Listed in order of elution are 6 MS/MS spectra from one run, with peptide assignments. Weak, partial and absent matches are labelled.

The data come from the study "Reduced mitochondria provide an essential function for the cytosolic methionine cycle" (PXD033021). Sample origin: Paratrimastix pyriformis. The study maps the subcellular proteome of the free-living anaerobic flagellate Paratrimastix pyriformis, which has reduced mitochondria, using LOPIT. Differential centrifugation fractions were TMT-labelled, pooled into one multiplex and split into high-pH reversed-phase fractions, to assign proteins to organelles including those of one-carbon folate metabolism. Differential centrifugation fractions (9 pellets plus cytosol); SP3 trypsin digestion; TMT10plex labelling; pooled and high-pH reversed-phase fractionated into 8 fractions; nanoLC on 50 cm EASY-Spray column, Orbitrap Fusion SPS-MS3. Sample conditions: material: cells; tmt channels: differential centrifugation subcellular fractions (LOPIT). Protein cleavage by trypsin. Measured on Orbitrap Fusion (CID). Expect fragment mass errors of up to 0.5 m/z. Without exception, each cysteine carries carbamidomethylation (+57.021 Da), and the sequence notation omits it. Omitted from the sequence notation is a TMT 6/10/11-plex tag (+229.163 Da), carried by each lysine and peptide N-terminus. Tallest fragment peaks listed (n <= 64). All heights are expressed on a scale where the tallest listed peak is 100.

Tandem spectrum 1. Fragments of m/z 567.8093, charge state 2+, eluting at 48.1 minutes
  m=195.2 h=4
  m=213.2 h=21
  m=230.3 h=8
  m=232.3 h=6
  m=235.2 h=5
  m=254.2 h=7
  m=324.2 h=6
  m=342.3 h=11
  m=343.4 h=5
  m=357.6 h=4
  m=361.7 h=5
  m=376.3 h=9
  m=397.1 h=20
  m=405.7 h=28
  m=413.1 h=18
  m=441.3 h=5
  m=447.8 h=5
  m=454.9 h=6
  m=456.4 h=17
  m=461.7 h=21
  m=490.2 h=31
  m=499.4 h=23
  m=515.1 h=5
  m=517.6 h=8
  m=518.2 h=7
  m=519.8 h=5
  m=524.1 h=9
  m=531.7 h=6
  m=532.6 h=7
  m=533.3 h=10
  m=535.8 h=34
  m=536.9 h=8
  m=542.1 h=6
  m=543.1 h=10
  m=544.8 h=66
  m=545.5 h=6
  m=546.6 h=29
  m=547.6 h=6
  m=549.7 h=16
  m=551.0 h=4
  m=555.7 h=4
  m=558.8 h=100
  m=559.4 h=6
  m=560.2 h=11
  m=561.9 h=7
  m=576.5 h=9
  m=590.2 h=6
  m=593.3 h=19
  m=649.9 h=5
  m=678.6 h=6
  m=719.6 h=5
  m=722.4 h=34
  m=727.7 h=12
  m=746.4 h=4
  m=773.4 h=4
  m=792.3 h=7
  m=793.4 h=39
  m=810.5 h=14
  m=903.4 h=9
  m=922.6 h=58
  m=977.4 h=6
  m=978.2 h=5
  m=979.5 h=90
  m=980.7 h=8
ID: LLHEAEGH
How sure: very strong, 99%
Ion assignments:
  m=195.2 h=4 (unknown)
  m=213.2 h=21 (y2)
  m=230.3 h=8 (unknown)
  m=232.3 h=6 (unknown)
  m=235.2 h=5 (unknown)
  m=254.2 h=7 (unknown)
  m=324.2 h=6 (y3-H2O)
  m=342.3 h=11 (y3)
  m=343.4 h=5 (unknown)
  m=357.6 h=4 (unknown)
  m=361.7 h=5 (unknown)
  m=376.3 h=9 (unknown)
  m=397.1 h=20 (y7 2+ or b5 2+)
  m=405.7 h=28 (unknown)
  m=413.1 h=18 (y4)
  m=441.3 h=5 (unknown)
  m=447.8 h=5 (unknown)
  m=454.9 h=6 (unknown)
  m=456.4 h=17 (b2)
  m=461.7 h=21 (b6 2+)
  m=490.2 h=31 (b7 2+)
  m=499.4 h=23 (unknown)
  m=515.1 h=5 (unknown)
  m=517.6 h=8 (unknown)
  m=518.2 h=7 (unknown)
  m=519.8 h=5 (unknown)
  m=524.1 h=9 (unknown)
  m=531.7 h=6 (unknown)
  m=532.6 h=7 (unknown)
  m=533.3 h=10 (unknown)
  m=535.8 h=34 (unknown)
  m=536.9 h=8 (unknown)
  m=542.1 h=6 (y5)
  m=543.1 h=10 (unknown)
  m=544.8 h=66 (unknown)
  m=545.5 h=6 (unknown)
  m=546.6 h=29 (unknown)
  m=547.6 h=6 (unknown)
  m=549.7 h=16 (unknown)
  m=551.0 h=4 (unknown)
  m=555.7 h=4 (unknown)
  m=558.8 h=100 (precursor-H2O 2+)
  m=559.4 h=6 (unknown)
  m=560.2 h=11 (unknown)
  m=561.9 h=7 (unknown)
  m=576.5 h=9 (unknown)
  m=590.2 h=6 (unknown)
  m=593.3 h=19 (b3)
  m=649.9 h=5 (unknown)
  m=678.6 h=6 (unknown)
  m=719.6 h=5 (unknown)
  m=722.4 h=34 (b4)
  m=727.7 h=12 (unknown)
  m=746.4 h=4 (unknown)
  m=773.4 h=4 (unknown)
  m=792.3 h=7 (y7)
  m=793.4 h=39 (b5)
  m=810.5 h=14 (unknown)
  m=903.4 h=9 (unknown)
  m=922.6 h=58 (b6)
  m=977.4 h=6 (unknown)
  m=978.2 h=5 (unknown)
  m=979.5 h=90 (b7)
  m=980.7 h=8 (b7 iso1)

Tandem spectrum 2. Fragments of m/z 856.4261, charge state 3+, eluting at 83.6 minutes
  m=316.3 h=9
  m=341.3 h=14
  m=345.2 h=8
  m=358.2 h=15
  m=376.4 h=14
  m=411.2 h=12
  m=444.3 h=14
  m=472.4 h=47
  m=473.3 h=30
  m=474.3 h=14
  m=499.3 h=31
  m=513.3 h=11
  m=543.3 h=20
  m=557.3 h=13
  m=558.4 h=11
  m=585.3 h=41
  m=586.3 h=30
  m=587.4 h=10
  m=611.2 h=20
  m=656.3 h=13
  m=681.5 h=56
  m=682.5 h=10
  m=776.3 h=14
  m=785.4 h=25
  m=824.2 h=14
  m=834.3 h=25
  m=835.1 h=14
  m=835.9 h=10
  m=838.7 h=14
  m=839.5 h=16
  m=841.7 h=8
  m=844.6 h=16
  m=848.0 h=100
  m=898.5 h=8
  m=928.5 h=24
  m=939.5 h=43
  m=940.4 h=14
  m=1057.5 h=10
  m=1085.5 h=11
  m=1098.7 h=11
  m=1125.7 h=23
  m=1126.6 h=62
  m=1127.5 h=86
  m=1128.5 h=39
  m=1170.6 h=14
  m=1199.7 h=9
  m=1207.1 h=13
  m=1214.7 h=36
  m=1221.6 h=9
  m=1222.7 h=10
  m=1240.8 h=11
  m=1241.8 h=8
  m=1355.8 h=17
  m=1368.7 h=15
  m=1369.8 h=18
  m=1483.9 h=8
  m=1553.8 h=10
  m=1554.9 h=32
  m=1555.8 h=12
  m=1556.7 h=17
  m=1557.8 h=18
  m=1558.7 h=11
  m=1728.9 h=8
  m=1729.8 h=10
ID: VGCETYPNAFTSGN(+0.98)GTPAHK
How sure: strong, 85%
Ion assignments:
  m=316.3 h=9 (unknown)
  m=341.3 h=14 (y4 2+)
  m=345.2 h=8 (unknown)
  m=358.2 h=15 (a2 or y1-H2O)
  m=376.4 h=14 (y1)
  m=411.2 h=12 (unknown)
  m=444.3 h=14 (unknown)
  m=472.4 h=47 (unknown)
  m=473.3 h=30 (unknown)
  m=474.3 h=14 (unknown)
  m=499.3 h=31 (unknown)
  m=513.3 h=11 (y2)
  m=543.3 h=20 (unknown)
  m=557.3 h=13 (unknown)
  m=558.4 h=11 (unknown)
  m=585.3 h=41 (unknown)
  m=586.3 h=30 (unknown)
  m=587.4 h=10 (unknown)
  m=611.2 h=20 (unknown)
  m=656.3 h=13 (unknown)
  m=681.5 h=56 (y4)
  m=682.5 h=10 (y4 iso1)
  m=776.3 h=14 (b5)
  m=785.4 h=25 (unknown)
  m=824.2 h=14 (unknown)
  m=834.3 h=25 (unknown)
  m=835.1 h=14 (unknown)
  m=835.9 h=10 (unknown)
  m=838.7 h=14 (unknown)
  m=839.5 h=16 (y6)
  m=841.7 h=8 (unknown)
  m=844.6 h=16 (unknown)
  m=848.0 h=100 (unknown)
  m=898.5 h=8 (unknown)
  m=928.5 h=24 (unknown)
  m=939.5 h=43 (b6)
  m=940.4 h=14 (b6 iso1)
  m=1057.5 h=10 (unknown)
  m=1085.5 h=11 (unknown)
  m=1098.7 h=11 (y9)
  m=1125.7 h=23 (unknown)
  m=1126.6 h=62 (unknown)
  m=1127.5 h=86 (unknown)
  m=1128.5 h=39 (unknown)
  m=1170.6 h=14 (unknown)
  m=1199.7 h=9 (y10)
  m=1207.1 h=13 (unknown)
  m=1214.7 h=36 (unknown)
  m=1221.6 h=9 (b9)
  m=1222.7 h=10 (unknown)
  m=1240.8 h=11 (unknown)
  m=1241.8 h=8 (unknown)
  m=1355.8 h=17 (unknown)
  m=1368.7 h=15 (b10)
  m=1369.8 h=18 (unknown)
  m=1483.9 h=8 (unknown)
  m=1553.8 h=10 (unknown)
  m=1554.9 h=32 (unknown)
  m=1555.8 h=12 (unknown)
  m=1556.7 h=17 (b12)
  m=1557.8 h=18 (b12 iso1)
  m=1558.7 h=11 (unknown)
  m=1728.9 h=8 (b14)
  m=1729.8 h=10 (b14 iso1)

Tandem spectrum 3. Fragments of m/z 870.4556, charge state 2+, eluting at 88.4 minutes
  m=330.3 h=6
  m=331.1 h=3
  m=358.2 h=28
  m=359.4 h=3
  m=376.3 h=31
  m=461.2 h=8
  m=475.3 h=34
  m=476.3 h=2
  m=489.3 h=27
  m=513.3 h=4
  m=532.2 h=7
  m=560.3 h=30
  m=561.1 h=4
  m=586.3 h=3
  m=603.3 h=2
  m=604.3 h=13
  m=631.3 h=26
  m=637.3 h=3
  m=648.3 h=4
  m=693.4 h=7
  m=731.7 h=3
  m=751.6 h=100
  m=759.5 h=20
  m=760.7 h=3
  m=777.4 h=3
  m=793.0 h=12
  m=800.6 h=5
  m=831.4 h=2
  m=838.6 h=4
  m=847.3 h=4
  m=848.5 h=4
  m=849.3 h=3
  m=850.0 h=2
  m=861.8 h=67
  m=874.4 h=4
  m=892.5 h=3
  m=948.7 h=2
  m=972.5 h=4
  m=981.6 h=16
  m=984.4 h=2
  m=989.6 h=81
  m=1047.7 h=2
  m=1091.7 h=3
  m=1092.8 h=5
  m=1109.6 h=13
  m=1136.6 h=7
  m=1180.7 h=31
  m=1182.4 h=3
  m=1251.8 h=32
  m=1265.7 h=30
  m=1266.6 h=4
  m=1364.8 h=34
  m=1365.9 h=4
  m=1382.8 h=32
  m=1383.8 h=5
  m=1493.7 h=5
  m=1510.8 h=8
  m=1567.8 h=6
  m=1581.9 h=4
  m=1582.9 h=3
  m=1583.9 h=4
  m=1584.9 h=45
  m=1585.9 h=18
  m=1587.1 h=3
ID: QMAAQN(+0.98)DFEVK
How sure: very strong, 98%
Ion assignments:
  m=330.3 h=6 (a1)
  m=331.1 h=3 (unknown)
  m=358.2 h=28 (b1)
  m=359.4 h=3 (unknown)
  m=376.3 h=31 (y1)
  m=461.2 h=8 (a2)
  m=475.3 h=34 (y2)
  m=476.3 h=2 (y2 iso1)
  m=489.3 h=27 (b2)
  m=513.3 h=4 (unknown)
  m=532.2 h=7 (unknown)
  m=560.3 h=30 (b3)
  m=561.1 h=4 (b3 iso1)
  m=586.3 h=3 (y3-H2O)
  m=603.3 h=2 (a4)
  m=604.3 h=13 (y3)
  m=631.3 h=26 (b4)
  m=637.3 h=3 (unknown)
  m=648.3 h=4 (unknown)
  m=693.4 h=7 (unknown)
  m=731.7 h=3 (unknown)
  m=751.6 h=100 (y4)
  m=759.5 h=20 (b5)
  m=760.7 h=3 (b5 iso1)
  m=777.4 h=3 (unknown)
  m=793.0 h=12 (unknown)
  m=800.6 h=5 (unknown)
  m=831.4 h=2 (unknown)
  m=838.6 h=4 (unknown)
  m=847.3 h=4 (unknown)
  m=848.5 h=4 (unknown)
  m=849.3 h=3 (unknown)
  m=850.0 h=2 (unknown)
  m=861.8 h=67 (precursor-H2O 2+)
  m=874.4 h=4 (b6)
  m=892.5 h=3 (unknown)
  m=948.7 h=2 (unknown)
  m=972.5 h=4 (b7-NH3)
  m=981.6 h=16 (y6)
  m=984.4 h=2 (unknown)
  m=989.6 h=81 (b7)
  m=1047.7 h=2 (unknown)
  m=1091.7 h=3 (y7-H2O)
  m=1092.8 h=5 (unknown)
  m=1109.6 h=13 (y7)
  m=1136.6 h=7 (b8)
  m=1180.7 h=31 (y8)
  m=1182.4 h=3 (unknown)
  m=1251.8 h=32 (y9)
  m=1265.7 h=30 (b9)
  m=1266.6 h=4 (b9 iso1)
  m=1364.8 h=34 (b10)
  m=1365.9 h=4 (b10 iso1)
  m=1382.8 h=32 (y10)
  m=1383.8 h=5 (y10 iso1)
  m=1493.7 h=5 (unknown)
  m=1510.8 h=8 (unknown)
  m=1567.8 h=6 (unknown)
  m=1581.9 h=4 (unknown)
  m=1582.9 h=3 (unknown)
  m=1583.9 h=4 (unknown)
  m=1584.9 h=45 (unknown)
  m=1585.9 h=18 (unknown)
  m=1587.1 h=3 (unknown)

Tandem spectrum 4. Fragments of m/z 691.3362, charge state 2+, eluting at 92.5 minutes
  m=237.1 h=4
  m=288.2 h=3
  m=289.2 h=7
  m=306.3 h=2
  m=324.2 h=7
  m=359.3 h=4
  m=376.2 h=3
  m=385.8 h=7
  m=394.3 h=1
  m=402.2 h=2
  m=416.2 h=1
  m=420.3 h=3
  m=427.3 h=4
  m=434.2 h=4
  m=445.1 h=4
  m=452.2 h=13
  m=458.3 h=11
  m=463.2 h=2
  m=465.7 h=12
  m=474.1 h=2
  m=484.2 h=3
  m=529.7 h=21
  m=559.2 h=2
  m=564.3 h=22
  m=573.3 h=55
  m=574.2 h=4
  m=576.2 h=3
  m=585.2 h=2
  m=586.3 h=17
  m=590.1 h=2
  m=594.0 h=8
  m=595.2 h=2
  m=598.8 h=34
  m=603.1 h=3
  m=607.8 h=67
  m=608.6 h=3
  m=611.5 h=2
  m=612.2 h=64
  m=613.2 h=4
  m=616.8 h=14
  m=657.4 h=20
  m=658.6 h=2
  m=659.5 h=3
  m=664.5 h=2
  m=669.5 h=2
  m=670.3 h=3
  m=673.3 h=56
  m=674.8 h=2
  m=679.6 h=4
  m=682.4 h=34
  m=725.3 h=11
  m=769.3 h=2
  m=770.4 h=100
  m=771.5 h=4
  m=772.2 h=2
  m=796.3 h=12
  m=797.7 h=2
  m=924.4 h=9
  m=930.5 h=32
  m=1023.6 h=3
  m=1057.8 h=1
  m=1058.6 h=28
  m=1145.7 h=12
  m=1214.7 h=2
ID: EVQALCQSSM
How sure: very strong, 99%
Ion assignments:
  m=237.1 h=4 (y2)
  m=288.2 h=3 (unknown)
  m=289.2 h=7 (unknown)
  m=306.3 h=2 (unknown)
  m=324.2 h=7 (y3)
  m=359.3 h=4 (b1)
  m=376.2 h=3 (unknown)
  m=385.8 h=7 (unknown)
  m=394.3 h=1 (unknown)
  m=402.2 h=2 (unknown)
  m=416.2 h=1 (unknown)
  m=420.3 h=3 (unknown)
  m=427.3 h=4 (unknown)
  m=434.2 h=4 (y4-H2O)
  m=445.1 h=4 (unknown)
  m=452.2 h=13 (y4)
  m=458.3 h=11 (b2)
  m=463.2 h=2 (unknown)
  m=465.7 h=12 (unknown)
  m=474.1 h=2 (unknown)
  m=484.2 h=3 (unknown)
  m=529.7 h=21 (unknown)
  m=559.2 h=2 (unknown)
  m=564.3 h=22 (unknown)
  m=573.3 h=55 (unknown)
  m=574.2 h=4 (unknown)
  m=576.2 h=3 (unknown)
  m=585.2 h=2 (unknown)
  m=586.3 h=17 (b3)
  m=590.1 h=2 (unknown)
  m=594.0 h=8 (unknown)
  m=595.2 h=2 (unknown)
  m=598.8 h=34 (unknown)
  m=603.1 h=3 (unknown)
  m=607.8 h=67 (unknown)
  m=608.6 h=3 (unknown)
  m=611.5 h=2 (unknown)
  m=612.2 h=64 (y5)
  m=613.2 h=4 (y5 iso1)
  m=616.8 h=14 (unknown)
  m=657.4 h=20 (b4)
  m=658.6 h=2 (unknown)
  m=659.5 h=3 (unknown)
  m=664.5 h=2 (unknown)
  m=669.5 h=2 (unknown)
  m=670.3 h=3 (unknown)
  m=673.3 h=56 (unknown)
  m=674.8 h=2 (unknown)
  m=679.6 h=4 (unknown)
  m=682.4 h=34 (precursor-H2O 2+)
  m=725.3 h=11 (y6)
  m=769.3 h=2 (unknown)
  m=770.4 h=100 (b5)
  m=771.5 h=4 (b5 iso1)
  m=772.2 h=2 (unknown)
  m=796.3 h=12 (y7)
  m=797.7 h=2 (unknown)
  m=924.4 h=9 (y8)
  m=930.5 h=32 (b6)
  m=1023.6 h=3 (unknown)
  m=1057.8 h=1 (unknown)
  m=1058.6 h=28 (b7)
  m=1145.7 h=12 (b8)
  m=1214.7 h=2 (unknown)

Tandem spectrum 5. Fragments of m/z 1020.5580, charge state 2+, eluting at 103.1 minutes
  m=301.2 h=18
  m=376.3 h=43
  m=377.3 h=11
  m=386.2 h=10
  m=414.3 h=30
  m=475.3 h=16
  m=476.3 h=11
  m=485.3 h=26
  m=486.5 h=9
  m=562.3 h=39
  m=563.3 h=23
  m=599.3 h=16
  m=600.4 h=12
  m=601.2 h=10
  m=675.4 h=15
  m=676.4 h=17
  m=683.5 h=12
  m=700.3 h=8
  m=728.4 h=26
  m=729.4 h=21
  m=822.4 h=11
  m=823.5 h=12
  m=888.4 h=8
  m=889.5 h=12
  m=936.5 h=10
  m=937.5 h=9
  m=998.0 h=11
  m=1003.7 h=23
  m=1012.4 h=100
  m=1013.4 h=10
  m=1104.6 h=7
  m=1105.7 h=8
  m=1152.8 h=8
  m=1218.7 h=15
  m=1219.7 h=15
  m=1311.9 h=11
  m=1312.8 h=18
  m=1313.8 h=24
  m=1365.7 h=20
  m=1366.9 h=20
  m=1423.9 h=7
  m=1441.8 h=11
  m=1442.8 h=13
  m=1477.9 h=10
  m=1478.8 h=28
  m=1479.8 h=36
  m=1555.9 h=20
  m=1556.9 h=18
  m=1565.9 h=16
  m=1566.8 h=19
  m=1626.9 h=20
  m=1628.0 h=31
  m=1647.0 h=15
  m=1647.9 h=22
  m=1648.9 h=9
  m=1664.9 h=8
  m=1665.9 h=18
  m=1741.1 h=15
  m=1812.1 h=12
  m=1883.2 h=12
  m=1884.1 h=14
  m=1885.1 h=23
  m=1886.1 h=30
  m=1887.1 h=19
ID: AIANECQ(+0.98)SNFLSVK
How sure: weak, 50%
Lower-ranked matches: AIANECQSN(+0.98)FLSVK (very weak, 35%); AIAN(+0.98)ECQSNFLSVK (very weak, 5%)
Ion assignments for the first candidate:
  m=301.2 h=18 (b1)
  m=376.3 h=43 (y1)
  m=377.3 h=11 (y1 iso1)
  m=386.2 h=10 (a2)
  m=414.3 h=30 (b2)
  m=475.3 h=16 (y2)
  m=476.3 h=11 (unknown)
  m=485.3 h=26 (b3)
  m=486.5 h=9 (b3 iso1)
  m=562.3 h=39 (y3)
  m=563.3 h=23 (unknown)
  m=599.3 h=16 (b4)
  m=600.4 h=12 (unknown)
  m=601.2 h=10 (unknown)
  m=675.4 h=15 (y4)
  m=676.4 h=17 (unknown)
  m=683.5 h=12 (unknown)
  m=700.3 h=8 (unknown)
  m=728.4 h=26 (b5)
  m=729.4 h=21 (unknown)
  m=822.4 h=11 (y5)
  m=823.5 h=12 (unknown)
  m=888.4 h=8 (b6)
  m=889.5 h=12 (unknown)
  m=936.5 h=10 (y6)
  m=937.5 h=9 (unknown)
  m=998.0 h=11 (unknown)
  m=1003.7 h=23 (unknown)
  m=1012.4 h=100 (precursor-NH3 2+)
  m=1013.4 h=10 (unknown)
  m=1104.6 h=7 (b8)
  m=1105.7 h=8 (unknown)
  m=1152.8 h=8 (y8)
  m=1218.7 h=15 (b9)
  m=1219.7 h=15 (unknown)
  m=1311.9 h=11 (unknown)
  m=1312.8 h=18 (y9)
  m=1313.8 h=24 (unknown)
  m=1365.7 h=20 (b10)
  m=1366.9 h=20 (b10 iso1)
  m=1423.9 h=7 (y10-H2O)
  m=1441.8 h=11 (y10)
  m=1442.8 h=13 (unknown)
  m=1477.9 h=10 (unknown)
  m=1478.8 h=28 (b11)
  m=1479.8 h=36 (unknown)
  m=1555.9 h=20 (y11)
  m=1556.9 h=18 (y11 iso1)
  m=1565.9 h=16 (b12)
  m=1566.8 h=19 (b12 iso1)
  m=1626.9 h=20 (y12)
  m=1628.0 h=31 (unknown)
  m=1647.0 h=15 (unknown)
  m=1647.9 h=22 (b13-NH3)
  m=1648.9 h=9 (b13-NH3 iso1)
  m=1664.9 h=8 (b13)
  m=1665.9 h=18 (unknown)
  m=1741.1 h=15 (unknown)
  m=1812.1 h=12 (unknown)
  m=1883.2 h=12 (unknown)
  m=1884.1 h=14 (unknown)
  m=1885.1 h=23 (unknown)
  m=1886.1 h=30 (unknown)
  m=1887.1 h=19 (unknown)

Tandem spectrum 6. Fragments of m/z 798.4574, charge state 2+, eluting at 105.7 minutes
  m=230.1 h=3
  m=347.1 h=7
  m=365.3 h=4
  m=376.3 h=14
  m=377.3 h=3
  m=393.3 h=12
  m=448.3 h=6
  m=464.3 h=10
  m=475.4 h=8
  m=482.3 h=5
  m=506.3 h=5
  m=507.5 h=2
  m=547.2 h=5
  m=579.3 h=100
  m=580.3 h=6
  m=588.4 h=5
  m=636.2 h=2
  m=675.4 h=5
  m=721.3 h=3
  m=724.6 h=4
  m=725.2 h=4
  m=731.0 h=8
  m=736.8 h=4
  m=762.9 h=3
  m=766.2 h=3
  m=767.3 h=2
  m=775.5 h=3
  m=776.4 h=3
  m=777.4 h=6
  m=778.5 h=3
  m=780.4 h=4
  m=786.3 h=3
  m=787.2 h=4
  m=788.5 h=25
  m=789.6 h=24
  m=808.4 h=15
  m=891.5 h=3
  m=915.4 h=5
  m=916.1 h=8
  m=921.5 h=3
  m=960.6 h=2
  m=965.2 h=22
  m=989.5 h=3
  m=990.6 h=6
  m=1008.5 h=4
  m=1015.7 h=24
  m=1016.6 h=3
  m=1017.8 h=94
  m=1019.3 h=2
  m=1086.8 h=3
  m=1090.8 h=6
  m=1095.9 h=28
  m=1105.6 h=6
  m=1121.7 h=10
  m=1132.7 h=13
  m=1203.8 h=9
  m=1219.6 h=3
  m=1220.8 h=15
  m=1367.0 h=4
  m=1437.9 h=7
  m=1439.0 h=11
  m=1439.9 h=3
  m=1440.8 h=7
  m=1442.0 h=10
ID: YAN(+0.98)GGDLSLVK
How sure: very strong, 99%
Ion assignments:
  m=230.1 h=3 (unknown)
  m=347.1 h=7 (unknown)
  m=365.3 h=4 (a1)
  m=376.3 h=14 (y1)
  m=377.3 h=3 (y1 iso1)
  m=393.3 h=12 (b1)
  m=448.3 h=6 (unknown)
  m=464.3 h=10 (b2)
  m=475.4 h=8 (y2)
  m=482.3 h=5 (unknown)
  m=506.3 h=5 (unknown)
  m=507.5 h=2 (unknown)
  m=547.2 h=5 (unknown)
  m=579.3 h=100 (b3)
  m=580.3 h=6 (b3 iso1)
  m=588.4 h=5 (y3)
  m=636.2 h=2 (b4)
  m=675.4 h=5 (unknown)
  m=721.3 h=3 (unknown)
  m=724.6 h=4 (unknown)
  m=725.2 h=4 (unknown)
  m=731.0 h=8 (unknown)
  m=736.8 h=4 (unknown)
  m=762.9 h=3 (unknown)
  m=766.2 h=3 (unknown)
  m=767.3 h=2 (unknown)
  m=775.5 h=3 (unknown)
  m=776.4 h=3 (unknown)
  m=777.4 h=6 (unknown)
  m=778.5 h=3 (unknown)
  m=780.4 h=4 (a6)
  m=786.3 h=3 (unknown)
  m=787.2 h=4 (unknown)
  m=788.5 h=25 (y5)
  m=789.6 h=24 (unknown)
  m=808.4 h=15 (b6)
  m=891.5 h=3 (unknown)
  m=915.4 h=5 (unknown)
  m=916.1 h=8 (unknown)
  m=921.5 h=3 (b7)
  m=960.6 h=2 (y7)
  m=965.2 h=22 (unknown)
  m=989.5 h=3 (unknown)
  m=990.6 h=6 (b8-H2O)
  m=1008.5 h=4 (b8)
  m=1015.7 h=24 (unknown)
  m=1016.6 h=3 (unknown)
  m=1017.8 h=94 (y8)
  m=1019.3 h=2 (unknown)
  m=1086.8 h=3 (unknown)
  m=1090.8 h=6 (unknown)
  m=1095.9 h=28 (unknown)
  m=1105.6 h=6 (unknown)
  m=1121.7 h=10 (b9)
  m=1132.7 h=13 (y9)
  m=1203.8 h=9 (y10)
  m=1219.6 h=3 (unknown)
  m=1220.8 h=15 (b10)
  m=1367.0 h=4 (unknown)
  m=1437.9 h=7 (unknown)
  m=1439.0 h=11 (unknown)
  m=1439.9 h=3 (unknown)
  m=1440.8 h=7 (unknown)
  m=1442.0 h=10 (unknown)